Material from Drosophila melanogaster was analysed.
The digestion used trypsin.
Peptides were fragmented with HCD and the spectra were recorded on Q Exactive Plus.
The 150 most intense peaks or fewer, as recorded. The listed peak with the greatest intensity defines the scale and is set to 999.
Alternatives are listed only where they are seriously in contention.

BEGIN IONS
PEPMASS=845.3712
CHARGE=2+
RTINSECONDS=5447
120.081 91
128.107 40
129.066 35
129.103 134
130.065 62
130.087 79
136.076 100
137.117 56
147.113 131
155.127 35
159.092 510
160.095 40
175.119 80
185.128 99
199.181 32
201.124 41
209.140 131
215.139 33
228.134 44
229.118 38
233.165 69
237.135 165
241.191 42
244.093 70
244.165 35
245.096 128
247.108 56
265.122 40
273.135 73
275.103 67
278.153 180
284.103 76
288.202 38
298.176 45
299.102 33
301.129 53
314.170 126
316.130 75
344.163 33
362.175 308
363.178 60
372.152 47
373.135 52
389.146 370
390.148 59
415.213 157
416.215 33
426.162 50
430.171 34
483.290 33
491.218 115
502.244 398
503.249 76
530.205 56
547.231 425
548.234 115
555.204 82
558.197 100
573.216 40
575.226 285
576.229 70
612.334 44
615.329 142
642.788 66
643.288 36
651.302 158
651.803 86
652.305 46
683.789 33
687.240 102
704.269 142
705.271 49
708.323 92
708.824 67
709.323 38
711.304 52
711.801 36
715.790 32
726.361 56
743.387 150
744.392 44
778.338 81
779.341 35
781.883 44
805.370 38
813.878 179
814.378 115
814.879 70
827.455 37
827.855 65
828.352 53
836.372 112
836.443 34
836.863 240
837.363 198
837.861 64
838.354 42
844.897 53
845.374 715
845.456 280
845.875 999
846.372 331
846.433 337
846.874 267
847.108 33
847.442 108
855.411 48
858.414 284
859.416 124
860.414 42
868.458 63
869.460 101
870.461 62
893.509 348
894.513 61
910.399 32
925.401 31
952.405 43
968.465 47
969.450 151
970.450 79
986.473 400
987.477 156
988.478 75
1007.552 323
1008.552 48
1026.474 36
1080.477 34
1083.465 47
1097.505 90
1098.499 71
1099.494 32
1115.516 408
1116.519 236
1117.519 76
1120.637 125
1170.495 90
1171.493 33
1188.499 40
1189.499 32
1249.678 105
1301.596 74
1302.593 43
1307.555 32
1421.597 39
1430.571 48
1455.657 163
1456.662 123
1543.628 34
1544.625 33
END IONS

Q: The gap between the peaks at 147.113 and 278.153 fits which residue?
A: A residue mass of 131.040, that of methionine (M), matches the observed gap of 131.040.

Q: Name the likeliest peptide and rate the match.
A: [Gln->pyro-Glu]-QYNWEQDQISHMK
Probability correct: 99%

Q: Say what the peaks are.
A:
129.103  y1-H2O
130.087  y1-NH3
136.076  immonium Y
147.113  y1
159.092  immonium W
160.095  immonium W M+1
201.124  internal IS
244.093  internal QD
247.108  a2
273.135  internal NW-CO
275.103  b2
278.153  y2
301.129  internal NW
316.130  internal WE
372.152  internal QDQ
373.135  internal EQD
389.146  b3
390.148  b3 M+1
415.213  y3
416.215  y3 M+1
430.171  internal NWE
502.244  y4
503.249  y4 M+1
547.231  a4
548.234  a4 M+1
558.197  b4-NH3
575.226  b4
576.229  b4 M+1
615.329  y5
642.788  y10-NH3(2+)
643.288  y10-NH3(2+) M+1
651.302  y10(2+)
651.803  y10(2+) M+1
652.305  y10(2+) M+2
687.240  b5-NH3
704.269  b5
705.271  b5 M+1
708.323  y11(2+)
708.824  y11(2+) M+1
709.323  y11(2+) M+2
726.361  y6-NH3
743.387  y6
744.392  y6 M+1
836.372  p-H2O(2+)
836.863  p-NH3(2+)
837.363  p-NH3(2+) M+1
837.861  p-NH3(2+) M+2
845.374  p(2+)
845.875  p(2+) M+1
846.372  p(2+) M+2
846.874  p(2+) M+3
858.414  y7
859.416  y7 M+1
860.414  y7 M+2
968.465  y8-H2O
969.450  y8-NH3
970.450  y8-NH3 M+1
986.473  y8
987.477  y8 M+1
988.478  y8 M+2
1097.505  y9-H2O
1098.499  y9-H2O M+1
1099.494  y9-H2O M+2
1115.516  y9
1116.519  y9 M+1
1117.519  y9 M+2
1170.495  b9-H2O
1171.493  b9-H2O M+1
1188.499  b9
1189.499  b9 M+1
1301.596  y10
1302.593  y10 M+1
1543.628  b12
1544.625  b12 M+1

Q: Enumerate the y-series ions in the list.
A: y1, y2, y3, y4, y5, y6, y7, y8, y9, y10 and y11.

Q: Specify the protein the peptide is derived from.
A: ATP-binding cassette sub-family F member 2 (Dmel\CG9281, Q9VXR5), residues 317 to 329; it is shared, with other genes numbering 1.

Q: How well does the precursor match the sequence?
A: Using the theoretical m/z of 845.3699, one obtains an error of +1.5 ppm.